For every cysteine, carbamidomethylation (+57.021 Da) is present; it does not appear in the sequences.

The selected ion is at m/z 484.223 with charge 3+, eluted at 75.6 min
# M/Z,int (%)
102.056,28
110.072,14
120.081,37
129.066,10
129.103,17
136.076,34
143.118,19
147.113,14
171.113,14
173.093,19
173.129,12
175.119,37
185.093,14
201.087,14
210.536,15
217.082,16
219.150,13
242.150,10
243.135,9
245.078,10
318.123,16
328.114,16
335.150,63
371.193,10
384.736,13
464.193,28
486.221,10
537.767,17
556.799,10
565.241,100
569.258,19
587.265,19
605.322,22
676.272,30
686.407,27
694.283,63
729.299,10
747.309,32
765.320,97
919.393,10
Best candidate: AGLEN(deam)TVAETECR
Estimated confidence: 0.99
Protein match: Keratin, type I cytoskeletal 13 (KRT13, P13646) | Organism: Homo sapiens | Precursor neutral mass: 1449.647 Da | Residues the ladder does not order: A1-G2
Annotated peaks: Imm-E (102.056); b2 (129.066); int GL-CO (143.118); int GL (171.113); int AE-CO (173.093); y1 (175.119); int AE (201.087); int N(deam)T (217.082); b3 (242.150); int LE (243.135); int EN(deam) (245.078); y2-NH3 (318.123); y2 (335.150); b4 (371.193); y3 (464.193); b5 (486.221); y4 (565.241); b6-H2O (569.258); b6 (587.265); y5-H2O (676.272); y5 (694.283); y6-H2O (747.309); y6 (765.320)

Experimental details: The sample under study is from Homo sapiens. Proteins were subjected to digestion with trypsin. The fragments were produced by HCD.